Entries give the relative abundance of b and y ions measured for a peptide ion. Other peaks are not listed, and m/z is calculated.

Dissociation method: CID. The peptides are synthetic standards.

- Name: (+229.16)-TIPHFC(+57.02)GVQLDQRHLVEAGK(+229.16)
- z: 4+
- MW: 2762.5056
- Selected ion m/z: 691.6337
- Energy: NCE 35
MZ | height | Ion
--- | --- | ---
317.192 | 200 | y4^2+
331.218 | 400 | b1
339.710 | 1700 | b4^2+
366.726 | 200 | y5^2+
376.276 | 1400 | y1
413.245 | 700 | b5^2+
423.268 | 200 | y6^2+
433.297 | 1801 | y2
444.302 | 2000 | b2
491.798 | 400 | y7^2+
493.260 | 900 | b6^2+
498.958 | 300 | y11^3+
504.334 | 2300 | y3
521.771 | 1300 | b7^2+
541.355 | 700 | b3
571.305 | 2300 | b8^2+
574.667 | 300 | y13^3+
593.674 | 400 | y14^3+
594.649 | 1100 | b13^3+
633.377 | 10000 | y4
635.334 | 2700 | b9^2+
640.335 | 3799 | b14^3+
647.018 | 900 | y15^3+
678.030 | 2000 | b15^3+
678.414 | 7700 | b4
696.040 | 200 | y16^3+
711.053 | 2800 | b16^3+
732.445 | 2500 | y5
741.727 | 700 | y17^3+
747.933 | 900 | y11^2+
749.390 | 6299 | b11^2+
754.067 | 3000 | b17^3+
774.078 | 600 | y18^3+
777.746 | 3201 | b18^3+
796.753 | 600 | b19^3+
811.962 | 1899 | y12^2+
813.419 | 400 | b12^2+
825.482 | 700 | b5
845.529 | 900 | y6
861.497 | 400 | y13^2+
890.007 | 3101 | y14^2+
891.470 | 1300 | b13^2+
959.999 | 1801 | b14^2+
970.023 | 2800 | y15^2+
982.588 | 400 | y7
985.513 | 200 | b6
1016.541 | 200 | b15^2+
1042.534 | 100 | b7
1043.557 | 1200 | y16^2+
1066.075 | 200 | b16^2+
1112.086 | 200 | y17^2+
1141.603 | 200 | b8
1160.613 | 100 | y18^2+

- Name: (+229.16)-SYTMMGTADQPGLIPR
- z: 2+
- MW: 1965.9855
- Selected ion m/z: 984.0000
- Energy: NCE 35
MZ | height | Ion
--- | --- | ---
317.202 | 400 | b1
385.256 | 200 | y3
480.266 | 800 | b2
555.361 | 600 | y5
581.313 | 1600 | b3
652.414 | 1801 | y6
712.354 | 2200 | b4
780.473 | 9902 | y7
843.394 | 2100 | b5
895.500 | 700 | y8
900.416 | 1000 | b6
966.537 | 900 | y9
1001.463 | 900 | b7
1067.584 | 500 | y10
1072.500 | 700 | b8
1124.606 | 2300 | y11
1187.527 | 10000 | b9
1255.646 | 1500 | y12
1315.586 | 1600 | b10
1386.687 | 900 | y13
1469.660 | 200 | b12
1487.734 | 800 | y14
1582.744 | 400 | b13
1650.798 | 500 | y15
1695.828 | 500 | b14
1792.881 | 100 | b15

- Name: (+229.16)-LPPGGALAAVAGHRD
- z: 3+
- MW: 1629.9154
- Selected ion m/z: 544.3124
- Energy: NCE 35
MZ | height | Ion
--- | --- | ---
242.617 | 256 | y4^2+
278.135 | 513 | y5^2+
290.146 | 769 | y2
327.670 | 1026 | y6^2+
343.254 | 1795 | b1
363.188 | 1539 | y7^2+
398.707 | 1282 | y8^2+
427.205 | 1539 | y3
440.307 | 513 | b2
455.249 | 1539 | y9^2+
484.226 | 8976 | y4
490.767 | 1795 | y10^2+
519.278 | 1026 | y11^2+
555.263 | 8976 | y5
594.381 | 1026 | b4
596.315 | 1026 | y13^2+
644.841 | 1539 | y14^2+
651.403 | 1539 | b5
654.332 | 5897 | y6
671.396 | 1282 | b13^2+
722.440 | 10000 | b6
725.369 | 5385 | y7
796.406 | 4361 | y8
835.524 | 1795 | b7
906.561 | 1026 | b8
909.490 | 1026 | y9
977.598 | 1282 | b9

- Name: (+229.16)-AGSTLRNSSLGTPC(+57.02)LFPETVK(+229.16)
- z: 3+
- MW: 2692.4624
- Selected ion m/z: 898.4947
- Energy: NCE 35
MZ | height | Ion
--- | --- | ---
301.207 | 211 | b1
376.276 | 1368 | y1
401.747 | 316 | y5^2+
445.261 | 105 | b3
475.344 | 842 | y2
508.788 | 211 | b8^2+
531.823 | 211 | y7^2+
546.308 | 105 | b4
552.304 | 211 | b9^2+
576.392 | 1263 | y3
608.846 | 526 | b10^2+
611.839 | 105 | y8^2+
637.357 | 526 | b11^2+
659.393 | 211 | b5
660.365 | 1473 | y9^2+
687.881 | 1685 | b12^2+
705.434 | 842 | y4
710.889 | 211 | y10^2+
736.407 | 316 | b13^2+
739.400 | 211 | y11^2+
795.942 | 316 | y12^2+
802.487 | 10000 | y5
815.494 | 211 | b6
816.422 | 2737 | b14^2+
839.458 | 211 | y13^2+
872.964 | 5474 | b15^2+
882.974 | 737 | y14^2+
929.537 | 316 | b7
946.499 | 7788 | b16^2+
949.556 | 1473 | y6
995.025 | 316 | b17^2+
1016.569 | 211 | b8
1018.046 | 211 | y16^2+
1059.546 | 947 | b18^2+
1062.640 | 947 | y7
1103.601 | 316 | b9
1110.070 | 316 | b19^2+
1125.112 | 105 | y18^2+
1159.604 | 316 | b20^2+
1168.628 | 632 | y19^2+
1197.138 | 211 | y20^2+
1216.685 | 526 | b10
1222.670 | 105 | y8
1273.706 | 211 | b11
1319.723 | 1263 | y9
1374.754 | 1368 | b12
1420.771 | 105 | y10
1477.792 | 211 | y11
1744.921 | 211 | b15
1891.990 | 211 | b16

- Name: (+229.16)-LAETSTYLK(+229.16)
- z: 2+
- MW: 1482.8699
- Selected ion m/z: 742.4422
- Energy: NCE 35
MZ | height | Ion
--- | --- | ---
343.254 | 6247 | b1
376.276 | 7498 | y1
377.239 | 2500 | y4^2+
414.291 | 5000 | b2
489.360 | 6247 | y2
543.334 | 10000 | b3
644.382 | 2500 | b4
652.423 | 5000 | y3
731.414 | 6247 | b5
753.471 | 3749 | y4
832.461 | 2500 | b6
840.503 | 6247 | y5
941.551 | 8749 | y6
995.525 | 5000 | b7
1070.593 | 5000 | y7
1108.609 | 5000 | b8
1141.630 | 8749 | y8

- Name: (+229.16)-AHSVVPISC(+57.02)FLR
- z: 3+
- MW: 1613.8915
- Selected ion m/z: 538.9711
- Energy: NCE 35
MZ | height | Ion
--- | --- | ---
219.637 | 200 | b2^2+
263.153 | 800 | b3^2+
298.155 | 200 | y4^2+
301.207 | 200 | b1
312.687 | 4700 | b4^2+
362.221 | 6401 | b5^2+
410.748 | 500 | b6^2+
435.271 | 100 | y3
438.266 | 700 | b2
446.739 | 10000 | y7^2+
467.290 | 800 | b7^2+
496.273 | 3701 | y8^2+
510.806 | 1100 | b8^2+
525.298 | 2000 | b3
589.324 | 100 | y10^2+
595.302 | 400 | y4
624.367 | 2600 | b4
664.355 | 200 | b10^2+
682.334 | 1899 | y5
720.897 | 200 | b11^2+
723.435 | 6899 | b5
795.418 | 500 | y6
892.471 | 7900 | y7
991.539 | 500 | y8

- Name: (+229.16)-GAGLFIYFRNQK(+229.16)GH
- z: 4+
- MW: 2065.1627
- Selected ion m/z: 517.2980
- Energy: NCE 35
MZ | height | Ion
--- | --- | ---
156.077 | 100 | y1
233.476 | 100 | y4^3+
372.547 | 200 | y7^3+
415.250 | 500 | b3
426.902 | 1300 | y8^3+
464.596 | 2100 | y9^3+
484.783 | 400 | y6^2+
528.334 | 1899 | b4
558.317 | 2900 | y7^2+
618.698 | 1100 | b12^3+
627.863 | 300 | b9^2+
637.705 | 2200 | b13^3+
639.849 | 10000 | y8^2+
675.403 | 2900 | b5
684.885 | 100 | b10^2+
696.391 | 3501 | y9^2+
698.415 | 400 | y4
769.925 | 700 | y10^2+
788.487 | 800 | b6

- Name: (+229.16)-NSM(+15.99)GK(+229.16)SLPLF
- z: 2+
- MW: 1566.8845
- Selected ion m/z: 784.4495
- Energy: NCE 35
MZ | height | Ion
--- | --- | ---
279.170 | 200 | y2
344.213 | 600 | b1
376.223 | 1300 | y3
431.245 | 400 | b2
489.307 | 200 | y4
496.784 | 900 | b5^2+
540.300 | 2400 | b6^2+
578.281 | 300 | b3
596.842 | 6699 | b7^2+
635.302 | 200 | b4
701.910 | 10000 | b9^2+
933.597 | 100 | y6
990.619 | 500 | y7
992.560 | 300 | b5
1079.592 | 300 | b6
1137.654 | 200 | y8
1192.676 | 2200 | b7
1224.686 | 400 | y9

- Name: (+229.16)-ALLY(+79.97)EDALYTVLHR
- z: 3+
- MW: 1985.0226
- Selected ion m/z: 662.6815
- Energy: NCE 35
MZ | height | Ion
--- | --- | ---
301.207 | 300 | b1
312.178 | 1400 | y2
313.193 | 600 | y5^2+
394.724 | 2200 | y6^2+
414.291 | 800 | b2
425.262 | 3501 | y3
451.266 | 1600 | y7^2+
486.785 | 2700 | y8^2+
524.330 | 3301 | y4
527.375 | 3799 | b3
544.298 | 800 | y9^2+
608.820 | 300 | y10^2+
625.378 | 8701 | y5
730.334 | 200 | y11^2+
770.405 | 3999 | b4
786.877 | 200 | y12^2+
788.441 | 10000 | y6
843.419 | 400 | y13^2+
899.448 | 900 | b5
901.525 | 1899 | y7
906.463 | 2000 | b13^2+
972.562 | 400 | y8
1014.475 | 3601 | b6
1085.512 | 7002 | b7
1087.589 | 1100 | y9
1198.596 | 3301 | b8
1361.659 | 200 | b9
1674.859 | 100 | b12

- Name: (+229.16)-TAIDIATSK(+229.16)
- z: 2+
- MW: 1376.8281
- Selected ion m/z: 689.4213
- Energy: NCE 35
MZ | height | Ion
--- | --- | ---
331.218 | 1300 | b1
374.742 | 400 | y5^2+
376.276 | 1200 | y1
402.255 | 2500 | b2
463.308 | 1600 | y2
488.797 | 100 | y7^2+
515.339 | 2200 | b3
564.355 | 2600 | y3
630.366 | 10000 | b4
635.393 | 3899 | y4
743.450 | 2500 | b5
748.477 | 7998 | y5
814.487 | 2000 | b6
863.504 | 3799 | y6
915.535 | 800 | b7
976.588 | 1801 | y7
1002.567 | 300 | b8
1047.625 | 1801 | y8

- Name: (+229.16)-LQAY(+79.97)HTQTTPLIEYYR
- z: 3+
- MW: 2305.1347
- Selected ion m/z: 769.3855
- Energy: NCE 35
MZ | height | Ion
--- | --- | ---
315.648 | 100 | y4^2+
338.182 | 200 | y2
343.254 | 400 | b1
461.723 | 1700 | b5^2+
471.313 | 500 | b2
477.258 | 400 | y7^2+
501.246 | 1500 | y3
512.247 | 2500 | b6^2+
527.782 | 300 | y8^2+
542.350 | 700 | b3
576.276 | 3301 | b7^2+
578.306 | 200 | y9^2+
626.800 | 900 | b8^2+
630.288 | 1300 | y4
642.335 | 200 | y10^2+
677.324 | 1200 | b9^2+
692.859 | 300 | y11^2+
725.850 | 300 | b10^2+
743.372 | 5298 | y5
761.388 | 500 | y12^2+
782.392 | 600 | b11^2+
785.380 | 1200 | b4
838.934 | 800 | b12^2+
856.456 | 500 | y6
903.455 | 1100 | b13^2+
918.422 | 300 | y14^2+
922.439 | 1899 | b5
953.509 | 10000 | y7
984.987 | 400 | b14^2+
1023.486 | 200 | b6
1054.557 | 2600 | y8
1066.519 | 600 | b15^2+
1155.604 | 2800 | y9
1283.663 | 1300 | y10
1384.711 | 500 | y11

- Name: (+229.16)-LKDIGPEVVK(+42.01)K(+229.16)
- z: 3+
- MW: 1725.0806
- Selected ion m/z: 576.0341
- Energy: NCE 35
MZ | height | Ion
--- | --- | ---
273.694 | 1000 | y2^2+
323.228 | 1801 | y3^2+
350.234 | 100 | b4^2+
372.763 | 1000 | y4^2+
376.276 | 8198 | y1
378.744 | 300 | b5^2+
427.271 | 400 | b6^2+
471.349 | 500 | b2
485.810 | 2800 | y6^2+
491.792 | 1600 | b7^2+
514.321 | 3000 | y7^2+
541.326 | 8701 | b8^2+
546.381 | 10000 | y2
570.863 | 400 | y8^2+
586.376 | 1000 | b3
590.861 | 7002 | b9^2+
628.377 | 300 | y9^2+
645.450 | 6001 | y3
675.913 | 7500 | b10^2+
699.460 | 2700 | b4
744.518 | 1300 | y4
756.482 | 2100 | b5
873.561 | 200 | y5
970.613 | 200 | y6
982.577 | 600 | b7
1027.635 | 200 | y7
1081.646 | 500 | b8
1180.714 | 300 | b9